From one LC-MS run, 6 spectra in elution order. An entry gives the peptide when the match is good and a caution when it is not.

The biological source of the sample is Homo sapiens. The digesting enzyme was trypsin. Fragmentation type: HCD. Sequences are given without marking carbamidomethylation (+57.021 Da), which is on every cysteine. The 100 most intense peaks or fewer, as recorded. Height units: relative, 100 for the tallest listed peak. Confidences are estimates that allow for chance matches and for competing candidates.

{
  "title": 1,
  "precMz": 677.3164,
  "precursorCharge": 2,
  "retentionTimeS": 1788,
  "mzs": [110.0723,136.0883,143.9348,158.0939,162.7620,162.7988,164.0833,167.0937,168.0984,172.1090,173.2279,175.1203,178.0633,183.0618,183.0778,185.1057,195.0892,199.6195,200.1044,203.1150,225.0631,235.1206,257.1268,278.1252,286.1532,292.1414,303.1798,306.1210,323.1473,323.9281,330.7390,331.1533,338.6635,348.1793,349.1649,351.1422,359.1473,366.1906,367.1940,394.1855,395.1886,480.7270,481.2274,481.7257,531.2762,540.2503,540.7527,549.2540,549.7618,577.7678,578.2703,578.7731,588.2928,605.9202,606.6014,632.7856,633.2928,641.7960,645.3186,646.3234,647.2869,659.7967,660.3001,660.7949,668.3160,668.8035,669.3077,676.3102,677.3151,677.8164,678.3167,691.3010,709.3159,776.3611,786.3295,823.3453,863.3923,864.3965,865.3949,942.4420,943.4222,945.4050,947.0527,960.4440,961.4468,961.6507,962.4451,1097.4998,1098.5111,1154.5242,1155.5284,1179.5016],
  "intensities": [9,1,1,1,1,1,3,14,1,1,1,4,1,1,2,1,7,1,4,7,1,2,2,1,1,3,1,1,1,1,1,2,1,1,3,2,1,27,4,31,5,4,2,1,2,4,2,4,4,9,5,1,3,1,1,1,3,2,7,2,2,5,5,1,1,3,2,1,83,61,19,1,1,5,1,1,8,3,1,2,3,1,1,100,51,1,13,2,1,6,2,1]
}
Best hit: AQGHPSMGGPMQR (99%)
Matched peaks: 110.0723: imm(H), 158.0939: y1-NH3, 167.0937: int. GH-CO, 168.0984: int. GH-CO iso1, 172.1090: a2, 175.1203: y1, 183.0778: b2-NH3, 195.0892: int. GH, 200.1044: b2, 235.1206: int. HP, 257.1268: b3, 286.1532: y2-NH3, 292.1414: int. GHP, 303.1798: y2, 323.1473: int. QGH, 366.1906: a4, 367.1940: a4 iso1, 394.1855: b4, 395.1886: b4 iso1, 480.7270: y9++, 481.2274: y9++ iso1, 481.7257: y9++ iso2, 531.2762: y4, 540.2503: y10-H2O++, 540.7527: y10-H2O++ iso1, 549.2540: y10++, 577.7678: y11++, 578.2703: y11++ iso1, 578.7731: y11++ iso2, 588.2928: y5, 632.7856: y12-H2O++, 641.7960: y12++, 645.3186: y6, 646.3234: y6 iso1, 668.3160: prec-H2O++, 668.8035: prec-NH3++, 669.3077: prec-NH3++ iso1, 677.3151: prec++, 677.8164: prec++ iso1, 678.3167: prec++ iso2, 691.3010: b7-H2O, 709.3159: b7, 776.3611: y7, 863.3923: y8, 864.3965: y8 iso1, 865.3949: y8 iso2, 942.4420: y9-H2O, 943.4222: y9-NH3, 960.4440: y9, 961.4468: y9 iso1, 962.4451: y9 iso2, 1097.4998: y10, 1098.5111: y10 iso1, 1154.5242: y11, 1155.5284: y11 iso1, 1179.5016: b12

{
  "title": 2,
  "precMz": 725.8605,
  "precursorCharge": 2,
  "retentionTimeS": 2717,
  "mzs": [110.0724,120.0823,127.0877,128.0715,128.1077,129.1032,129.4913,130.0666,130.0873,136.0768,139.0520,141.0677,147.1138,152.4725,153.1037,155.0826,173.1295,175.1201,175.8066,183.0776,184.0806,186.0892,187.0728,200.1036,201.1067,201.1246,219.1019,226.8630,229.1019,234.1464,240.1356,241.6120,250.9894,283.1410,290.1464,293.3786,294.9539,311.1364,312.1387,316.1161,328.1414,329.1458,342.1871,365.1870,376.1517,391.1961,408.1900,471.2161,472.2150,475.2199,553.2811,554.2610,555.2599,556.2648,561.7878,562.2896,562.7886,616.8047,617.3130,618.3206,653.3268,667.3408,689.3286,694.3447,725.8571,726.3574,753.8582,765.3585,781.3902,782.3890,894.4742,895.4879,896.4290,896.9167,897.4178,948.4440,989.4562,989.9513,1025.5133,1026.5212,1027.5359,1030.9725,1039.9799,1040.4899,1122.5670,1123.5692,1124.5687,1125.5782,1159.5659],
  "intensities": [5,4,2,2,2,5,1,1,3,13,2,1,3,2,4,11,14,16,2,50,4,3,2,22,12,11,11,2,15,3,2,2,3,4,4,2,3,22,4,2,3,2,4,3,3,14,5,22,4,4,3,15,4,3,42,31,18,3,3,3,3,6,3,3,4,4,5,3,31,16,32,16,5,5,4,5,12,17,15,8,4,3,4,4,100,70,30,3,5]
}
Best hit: [+42.0106]-TGQPMINLYTDR (99%)
Matched peaks: 136.0768: imm(Y), 175.1201: y1, 183.0776: b2-H2O, 184.0806: b2-H2O iso1, 186.0892: int. GQ, 201.1067: int. PM-CO, 229.1019: int. PM, 283.1410: int. GQP, 290.1464: y2, 311.1364: b3-H2O, 312.1387: b3-H2O iso1, 342.1871: int. PMI, 391.1961: y3, 408.1900: b4-H2O, 554.2610: y4, 555.2599: y4 iso1, 556.2648: y4 iso2, 561.7878: y9++, 562.2896: y9++ iso1, 562.7886: y9++ iso2, 667.3408: y5, 725.8571: prec++, 726.3574: prec++ iso1, 781.3902: y6, 782.3890: y6 iso1, 894.4742: y7, 1025.5133: y8, 1026.5212: y8 iso1, 1122.5670: y9, 1123.5692: y9 iso1, 1124.5687: y9 iso2, 1125.5782: y9 iso3

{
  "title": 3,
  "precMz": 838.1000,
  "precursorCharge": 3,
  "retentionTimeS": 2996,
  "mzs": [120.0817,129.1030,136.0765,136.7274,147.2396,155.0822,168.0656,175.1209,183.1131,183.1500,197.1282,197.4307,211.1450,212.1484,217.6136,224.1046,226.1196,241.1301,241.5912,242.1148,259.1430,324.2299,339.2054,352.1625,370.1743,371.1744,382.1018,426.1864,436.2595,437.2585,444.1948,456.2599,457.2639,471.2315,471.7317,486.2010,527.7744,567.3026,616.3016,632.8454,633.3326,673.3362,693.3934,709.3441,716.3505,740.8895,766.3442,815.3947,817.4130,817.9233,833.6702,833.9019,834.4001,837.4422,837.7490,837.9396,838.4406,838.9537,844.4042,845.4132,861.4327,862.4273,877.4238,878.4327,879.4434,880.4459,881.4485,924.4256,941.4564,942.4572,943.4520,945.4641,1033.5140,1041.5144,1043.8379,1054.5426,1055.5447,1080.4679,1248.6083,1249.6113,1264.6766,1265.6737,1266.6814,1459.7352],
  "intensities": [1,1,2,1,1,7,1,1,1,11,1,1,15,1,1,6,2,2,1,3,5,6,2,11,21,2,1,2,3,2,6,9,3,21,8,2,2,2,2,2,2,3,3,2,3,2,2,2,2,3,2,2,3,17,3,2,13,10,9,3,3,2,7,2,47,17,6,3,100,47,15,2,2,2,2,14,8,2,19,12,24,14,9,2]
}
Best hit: MPSQPPAGLPGSQPLLPGAMEPSPR (99%)
Matched peaks: 155.0822: int. PG, 175.1209: y1, 183.1500: int. LP-CO, 211.1450: int. LP, 212.1484: int. LP iso1, 224.1046: int. PGS-H2O, 226.1196: int. QP, 242.1148: int. PGS, 324.2299: int. PLL, 339.2054: int. QPL, 370.1743: int. PGSQ, 371.1744: int. PGSQ iso1, 426.1864: b4-H2O, 436.2595: int. PPAGL, 444.1948: b4, 456.2599: y4, 457.2639: y4 iso1, 471.2315: y9++, 471.7317: y9++ iso1, 486.2010: int. PGAME, 527.7744: y10++, 632.8454: y12++, 709.3441: b7, 716.3505: y6, 844.4042: y8, 845.4132: y8 iso1, 861.4327: b9-H2O, 879.4434: b9, 880.4459: b9 iso1, 881.4485: b9 iso2, 924.4256: y9-NH3, 941.4564: y9, 942.4572: y9 iso1, 943.4520: y9 iso2, 1033.5140: b11, 1054.5426: y10, 1055.5447: y10 iso1, 1248.6083: b13, 1249.6113: b13 iso1, 1264.6766: y12, 1265.6737: y12 iso1, 1266.6814: y12 iso2

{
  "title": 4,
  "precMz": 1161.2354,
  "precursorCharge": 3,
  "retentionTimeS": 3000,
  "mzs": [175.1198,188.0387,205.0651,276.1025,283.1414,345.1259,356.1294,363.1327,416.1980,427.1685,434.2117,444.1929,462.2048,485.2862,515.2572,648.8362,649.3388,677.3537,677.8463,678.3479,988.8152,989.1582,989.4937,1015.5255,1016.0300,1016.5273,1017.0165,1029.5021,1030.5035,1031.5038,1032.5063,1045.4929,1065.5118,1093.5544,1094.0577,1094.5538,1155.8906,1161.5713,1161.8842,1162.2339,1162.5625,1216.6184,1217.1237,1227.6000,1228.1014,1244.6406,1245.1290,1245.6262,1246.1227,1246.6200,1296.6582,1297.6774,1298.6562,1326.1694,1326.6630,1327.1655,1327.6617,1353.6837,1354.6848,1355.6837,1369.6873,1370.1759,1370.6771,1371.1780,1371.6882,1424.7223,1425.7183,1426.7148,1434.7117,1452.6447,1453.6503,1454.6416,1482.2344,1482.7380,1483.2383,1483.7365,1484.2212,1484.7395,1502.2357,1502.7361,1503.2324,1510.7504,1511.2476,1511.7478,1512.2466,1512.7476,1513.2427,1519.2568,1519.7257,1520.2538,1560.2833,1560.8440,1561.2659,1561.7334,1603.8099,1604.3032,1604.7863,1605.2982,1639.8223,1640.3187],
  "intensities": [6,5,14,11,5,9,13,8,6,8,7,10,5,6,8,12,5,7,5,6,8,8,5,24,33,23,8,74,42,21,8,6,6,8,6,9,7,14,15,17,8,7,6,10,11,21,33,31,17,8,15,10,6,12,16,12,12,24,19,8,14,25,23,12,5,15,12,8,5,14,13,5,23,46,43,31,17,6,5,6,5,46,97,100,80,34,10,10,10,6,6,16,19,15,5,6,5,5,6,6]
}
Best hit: GM[+15.9949]ASVGPQSYGGGMRPPPNSLAGPGLPAMNMGPGVR (99%)
Matched peaks: 175.1198: y1, 205.0651: b2, 276.1025: b3, 283.1414: int. GPQ, 345.1259: b4-H2O, 363.1327: b4, 434.2117: a5, 444.1929: b5-H2O, 462.2048: b5, 485.2862: y5, 515.2572: y10++, 648.8362: y13++, 649.3388: y13++ iso1, 677.3537: y14++, 1015.5255: y21++, 1016.0300: y21++ iso1, 1016.5273: y21++ iso2, 1029.5021: y10, 1030.5035: y10 iso1, 1031.5038: y10 iso2, 1032.5063: y10 iso3, 1244.6406: y26++, 1296.6582: y13, 1326.1694: y27++, 1326.6630: y27++ iso1, 1327.1655: y27++ iso2, 1327.6617: y27++ iso3, 1353.6837: y14, 1354.6848: y14 iso1, 1355.6837: y14 iso2, 1369.6873: y28++, 1424.7223: y15, 1425.7183: y15 iso1, 1426.7148: y15 iso2, 1452.6447: b15, 1453.6503: b15 iso1, 1454.6416: b15 iso2, 1482.2344: y30++, 1482.7380: y30++ iso1, 1483.2383: y30++ iso2, 1483.7365: y30++ iso3, 1502.2357: y31-NH3++, 1502.7361: y31-NH3++ iso1, 1503.2324: y31-NH3++ iso2, 1510.7504: y31++, 1511.2476: y31++ iso1, 1511.7478: y31++ iso2, 1512.2466: y31++ iso3, 1560.2833: y32++, 1603.8099: y33++, 1604.3032: y33++ iso1

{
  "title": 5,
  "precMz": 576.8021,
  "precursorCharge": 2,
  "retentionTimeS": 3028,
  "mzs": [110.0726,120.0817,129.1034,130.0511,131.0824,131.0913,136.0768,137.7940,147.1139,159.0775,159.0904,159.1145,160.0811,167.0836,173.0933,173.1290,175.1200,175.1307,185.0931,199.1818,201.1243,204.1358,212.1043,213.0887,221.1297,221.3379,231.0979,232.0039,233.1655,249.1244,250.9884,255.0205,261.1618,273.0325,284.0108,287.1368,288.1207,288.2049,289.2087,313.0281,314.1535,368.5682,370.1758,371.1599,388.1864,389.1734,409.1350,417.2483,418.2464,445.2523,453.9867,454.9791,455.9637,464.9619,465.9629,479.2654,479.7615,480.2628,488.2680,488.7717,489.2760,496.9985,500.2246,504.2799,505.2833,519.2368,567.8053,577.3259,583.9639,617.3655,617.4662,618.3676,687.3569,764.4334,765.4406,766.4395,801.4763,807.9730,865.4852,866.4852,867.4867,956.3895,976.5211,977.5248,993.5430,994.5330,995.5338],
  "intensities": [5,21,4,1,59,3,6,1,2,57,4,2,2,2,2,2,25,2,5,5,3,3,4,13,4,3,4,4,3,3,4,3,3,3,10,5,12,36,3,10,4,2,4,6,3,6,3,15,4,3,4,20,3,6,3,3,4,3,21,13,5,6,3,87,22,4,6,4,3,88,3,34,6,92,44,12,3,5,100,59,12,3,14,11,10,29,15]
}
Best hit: SAQ[+0.9840]TFLSEIR (98%)
Matched peaks: 120.0817: imm(F), 131.0824: a2, 159.0775: b2, 160.0811: b2 iso1, 173.1290: int. LS-CO, 175.1200: y1, 201.1243: int. LS, 213.0887: int. Q[+0.9840]T-H2O, 221.1297: int. TF-CO, 231.0979: int. Q[+0.9840]T, 233.1655: int. FL-CO, 249.1244: int. TF, 261.1618: int. FL, 288.1207: b3, 288.2049: y2, 289.2087: y2 iso1, 371.1599: b4-H2O, 389.1734: b4, 417.2483: y3, 504.2799: y4, 505.2833: y4 iso1, 617.3655: y5, 618.3676: y5 iso1, 764.4334: y6, 765.4406: y6 iso1, 766.4395: y6 iso2, 865.4852: y7, 866.4852: y7 iso1, 867.4867: y7 iso2, 976.5211: y8-H2O, 977.5248: y8-H2O iso1, 994.5330: y8, 995.5338: y8 iso1

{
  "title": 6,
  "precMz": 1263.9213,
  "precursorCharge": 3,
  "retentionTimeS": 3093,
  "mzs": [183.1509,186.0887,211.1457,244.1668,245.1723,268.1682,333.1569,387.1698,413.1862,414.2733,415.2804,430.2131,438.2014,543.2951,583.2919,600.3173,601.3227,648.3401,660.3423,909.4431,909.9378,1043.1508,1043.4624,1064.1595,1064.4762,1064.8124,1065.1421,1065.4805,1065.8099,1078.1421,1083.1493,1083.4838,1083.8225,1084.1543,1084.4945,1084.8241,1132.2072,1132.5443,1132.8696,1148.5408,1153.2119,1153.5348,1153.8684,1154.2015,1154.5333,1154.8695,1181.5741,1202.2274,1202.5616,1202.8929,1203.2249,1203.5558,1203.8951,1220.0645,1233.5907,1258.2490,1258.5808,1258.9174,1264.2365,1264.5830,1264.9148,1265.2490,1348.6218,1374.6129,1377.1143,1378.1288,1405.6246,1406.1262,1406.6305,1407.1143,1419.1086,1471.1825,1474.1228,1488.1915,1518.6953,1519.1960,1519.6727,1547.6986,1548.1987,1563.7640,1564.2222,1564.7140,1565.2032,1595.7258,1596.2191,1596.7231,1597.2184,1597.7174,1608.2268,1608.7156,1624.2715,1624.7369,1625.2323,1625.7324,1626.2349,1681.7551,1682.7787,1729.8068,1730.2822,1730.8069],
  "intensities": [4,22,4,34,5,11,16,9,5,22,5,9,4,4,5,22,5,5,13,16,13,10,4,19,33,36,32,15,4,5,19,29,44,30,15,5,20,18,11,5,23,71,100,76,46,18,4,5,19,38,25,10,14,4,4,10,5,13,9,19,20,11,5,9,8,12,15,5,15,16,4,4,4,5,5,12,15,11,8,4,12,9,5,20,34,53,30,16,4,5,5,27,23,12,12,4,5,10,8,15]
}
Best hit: ANFPLGPGPEGPMAAM[+15.9949]SAMEPHHVNGSLGSGDMDGLPK (35%); else ANFPLGPGPEGPM[+15.9949]AAMSAMEPHHVNGSLGSGDMDGLPK (30%); else ANFPLGPGPEGPMAAMSAM[+15.9949]EPHHVNGSLGSGDMDGLPK (25%)
Positional isomers that this scan does not fully resolve.
Matched peaks, taking the likeliest candidate: 186.0887: b2, 244.1668: y2, 245.1723: y2 iso1, 268.1682: int. PLG, 333.1569: b3, 413.1862: b4-NH3, 414.2733: y4, 415.2804: y4 iso1, 430.2131: b4, 438.2014: int. PGPEG, 543.2951: b5, 583.2919: b6-NH3, 600.3173: b6, 601.3227: b6 iso1, 660.3423: y6, 909.4431: y18++, 909.9378: y18++ iso1, 1202.2274: y36+++, 1202.5616: y36+++ iso1, 1202.8929: y36+++ iso2, 1203.2249: y36+++ iso3, 1233.5907: y13, 1258.2490: prec-NH3+++, 1258.5808: prec-NH3+++ iso1, 1258.9174: prec-NH3+++ iso2, 1377.1143: y27++, 1405.6246: y28++, 1406.1262: y28++ iso1, 1406.6305: y28++ iso2, 1471.1825: b30-NH3++, 1518.6953: y30++, 1519.1960: y30++ iso1, 1595.7258: y32++, 1596.2191: y32++ iso1, 1596.7231: y32++ iso2, 1597.2184: y32++ iso3, 1624.7369: b17-NH3, 1625.7324: b17-NH3 iso1